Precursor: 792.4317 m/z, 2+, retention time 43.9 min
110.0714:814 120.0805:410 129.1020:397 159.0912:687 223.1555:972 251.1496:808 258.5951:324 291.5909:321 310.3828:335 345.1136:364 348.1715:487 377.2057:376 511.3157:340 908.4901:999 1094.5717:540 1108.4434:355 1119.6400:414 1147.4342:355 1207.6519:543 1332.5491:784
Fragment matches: 377.2057 [y3]; 908.4901 [b8]; 1094.5717 [b9]; 1207.6519 [b10]; 129.1020 [y1-H2O]; 159.0912 [immonium W]
Suggested sequence: LRNPEVAQWITEK
Confidence: very likely, 90%
PTMs: none | Calculated monoisotopic mass: 1582.8467 Da | Matched intensity: 33% | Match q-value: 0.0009 | Protein's organism: Aspergillus brasiliensis | Order not fixed by the main ion series: L1-Q8, T11-K13

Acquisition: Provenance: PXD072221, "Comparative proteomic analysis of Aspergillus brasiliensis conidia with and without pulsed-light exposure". The sample was prepared from Aspergillus brasiliensis CBS 101740. Digestion: trypsin. Tandem mass spectra were obtained on Q Exactive HF.